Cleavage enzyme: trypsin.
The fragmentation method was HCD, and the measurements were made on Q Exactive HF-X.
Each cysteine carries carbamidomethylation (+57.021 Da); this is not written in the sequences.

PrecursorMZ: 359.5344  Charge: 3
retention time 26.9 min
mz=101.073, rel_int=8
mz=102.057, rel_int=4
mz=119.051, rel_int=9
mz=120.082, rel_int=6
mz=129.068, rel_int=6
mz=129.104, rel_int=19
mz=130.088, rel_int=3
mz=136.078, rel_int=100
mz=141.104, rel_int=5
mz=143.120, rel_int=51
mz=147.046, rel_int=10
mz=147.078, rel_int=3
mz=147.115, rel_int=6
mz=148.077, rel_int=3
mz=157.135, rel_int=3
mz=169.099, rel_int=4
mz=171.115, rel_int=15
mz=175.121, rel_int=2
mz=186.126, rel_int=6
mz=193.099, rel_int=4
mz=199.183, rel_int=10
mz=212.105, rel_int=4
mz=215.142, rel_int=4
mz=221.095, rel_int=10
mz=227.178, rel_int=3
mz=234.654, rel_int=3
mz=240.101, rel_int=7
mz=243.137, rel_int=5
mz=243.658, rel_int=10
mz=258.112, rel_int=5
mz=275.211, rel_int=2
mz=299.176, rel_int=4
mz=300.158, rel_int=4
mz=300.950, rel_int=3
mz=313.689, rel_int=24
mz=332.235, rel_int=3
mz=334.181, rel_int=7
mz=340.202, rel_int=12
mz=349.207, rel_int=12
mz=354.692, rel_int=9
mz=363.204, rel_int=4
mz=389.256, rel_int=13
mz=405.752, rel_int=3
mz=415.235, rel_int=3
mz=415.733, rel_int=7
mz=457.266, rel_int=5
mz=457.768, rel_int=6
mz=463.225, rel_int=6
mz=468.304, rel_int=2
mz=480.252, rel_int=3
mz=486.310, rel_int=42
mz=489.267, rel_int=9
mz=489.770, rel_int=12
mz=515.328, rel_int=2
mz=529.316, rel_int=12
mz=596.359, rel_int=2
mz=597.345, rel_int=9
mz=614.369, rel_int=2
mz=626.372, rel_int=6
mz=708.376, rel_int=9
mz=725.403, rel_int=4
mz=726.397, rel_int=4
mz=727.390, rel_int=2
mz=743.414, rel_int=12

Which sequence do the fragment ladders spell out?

Precursor m/z 359.5344 at 3+ works out to 1075.581 Da neutral mass.

y ladder as read from the C-terminus, with water plus a proton (19.018) as the base:
y1 147.115: +128.097 = K
y2 275.211: +128.096 = K
y3 332.235: +57.024 = G
y4 389.256: +57.021 = G
y5 486.310: +97.054 = P
y6 614.369: +128.059 = Q
y7 743.414: +129.045 = E
Between the last y ion and the whole peptide (MH+): 333.17 = a stretch that the mass alone does not identify

From the N-terminus, the b series, with one proton (1.007) as its origin:
b2 221.095: +220.088 = perhaps G + Y (order unknown)
b3 334.181: +113.086 = L/I
b4 463.225: +129.044 = E

Sequence with mass gaps: <gap 220.088>LEQPGGKK. I and L are not distinguished.

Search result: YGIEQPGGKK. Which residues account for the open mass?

220.088 = YG (calculated 220.085)
Calculated mass 1075.566 Da; observed 1075.581 Da.

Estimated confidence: very strong
Peak labels: y1+ = 147.115, y2+ = 275.211, y3+ = 332.235, y4+ = 389.256, y5+ = 486.310, y5++ = 243.658, y6+ = 614.369, y7+ = 743.414, y9++ = 457.266, b2+ = 221.095, b3+ = 334.181, b4+ = 463.225, y1-H2O+ = 129.104, y1-NH3+ = 130.088, y6-NH3+ = 597.345, y6-NH3++ = 299.176, y7-H2O+ = 725.403, y7-H2O++ = 363.204, a2+ = 193.099, GI-CO internal = 143.120, GI internal = 171.115, GK internal = 186.126, PGG internal = 212.105, IE-CO internal = 215.142, EQ-H2O internal = 240.101, IE internal = 243.137, EQ internal = 258.112, GIE internal = 300.158, PGGK internal = 340.202, imm(Q) = 101.073, imm(E) = 102.057, imm(Y) = 136.078